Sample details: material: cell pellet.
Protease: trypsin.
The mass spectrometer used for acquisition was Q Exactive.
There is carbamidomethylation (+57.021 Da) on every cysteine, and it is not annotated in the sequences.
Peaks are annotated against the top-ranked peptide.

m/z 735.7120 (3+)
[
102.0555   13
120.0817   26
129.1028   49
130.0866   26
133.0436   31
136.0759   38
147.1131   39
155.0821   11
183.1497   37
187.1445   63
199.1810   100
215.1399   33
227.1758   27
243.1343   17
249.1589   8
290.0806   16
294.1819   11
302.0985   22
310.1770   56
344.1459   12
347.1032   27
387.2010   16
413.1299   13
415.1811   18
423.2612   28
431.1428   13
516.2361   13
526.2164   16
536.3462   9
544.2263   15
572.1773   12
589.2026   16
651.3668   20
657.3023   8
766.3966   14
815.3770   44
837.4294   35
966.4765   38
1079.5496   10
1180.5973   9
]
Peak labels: 147.1131 [y1], 310.1770 [y2], 423.2612 [y3], 536.3462 [y4], 651.3668 [y5], 766.3966 [y6], 837.4294 [y7], 966.4765 [y8], 1079.5496 [y9], 1180.5973 [y10], 227.1758 [b2], 387.2010 [b3], 815.3770 [b8], 129.1028 [y1-H2O], 130.0866 [y1-NH3], 199.1810 [a2], 155.0821 [int GP], 187.1445 [int IT-CO], 215.1399 [int IT], 243.1343 [int LE], 290.0806 [int CE], 302.0985 [int ADD], 344.1459 [int DDI], 347.1032 [int CEG], 415.1811 [int ADDI], 431.1428 [int EADD], 102.0555 [Imm-E], 133.0436 [Imm-C(cam)], 136.0759 [Imm-Y]
ID: LICEGANGPITLEADDILYK (very strong, 99%)
Modified residues: only the fixed ones
Precursor error: +4.8 ppm
Matched intensity: 83%
Cleavages seen: 13 of 19
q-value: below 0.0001
Observed mass: 2204.114 Da